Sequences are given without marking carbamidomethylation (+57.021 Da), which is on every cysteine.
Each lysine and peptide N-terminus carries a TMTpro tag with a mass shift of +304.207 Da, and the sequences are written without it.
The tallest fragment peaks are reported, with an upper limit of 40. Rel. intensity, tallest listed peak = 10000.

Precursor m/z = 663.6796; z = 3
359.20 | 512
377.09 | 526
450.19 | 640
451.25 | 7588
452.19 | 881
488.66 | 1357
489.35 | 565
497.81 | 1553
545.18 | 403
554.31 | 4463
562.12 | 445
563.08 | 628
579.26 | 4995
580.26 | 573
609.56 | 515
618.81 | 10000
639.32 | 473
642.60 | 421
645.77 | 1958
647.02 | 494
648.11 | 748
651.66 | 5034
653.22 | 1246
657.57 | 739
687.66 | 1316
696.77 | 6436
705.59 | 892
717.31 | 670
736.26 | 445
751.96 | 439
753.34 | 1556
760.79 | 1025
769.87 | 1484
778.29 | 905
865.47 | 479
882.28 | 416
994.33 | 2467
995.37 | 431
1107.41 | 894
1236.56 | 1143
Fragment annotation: y1 +K (451.25), y2 +Q (579.26), y4 +SS (753.34), y4^2 (377.09), y5 +E (882.28), b6 (994.33), b6^2 (497.81), b7 +L (1107.41), b7^2 (554.31), b8 +E (1236.56), b8^2 (618.81), b11^2 +SSQ (769.87), y4-17 (736.26), b6-18^2 (488.66), b9-18^2 (653.22), b10-18^2 (696.77), b11-18^2 (760.79), b10^2 or y10-17^2 (705.59), b4 or y11^2 (778.29), precursor-18^3 (657.57), y1 M+1 (452.19), y2 M+1 (580.26)
Best match: EESQSELESSQK - 0.99
Molecular formula: C70[13C]14H139N17[15N]4O33
Calculated mass: 1988.0195 Da
Mass error: -1.3 ppm
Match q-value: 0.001
Measured neutral mass: 1988.017 Da
Specificity: one end was not made by the enzyme
Residues the ladder does not order: E1-E6

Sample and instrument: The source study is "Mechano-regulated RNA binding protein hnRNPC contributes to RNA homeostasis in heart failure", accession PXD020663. The sample is from Homo sapiens. The sample was digested using trypsin. These are CID spectra acquired on Orbitrap Fusion Lumos. The fragment scans are low resolution (about ±0.5 m/z).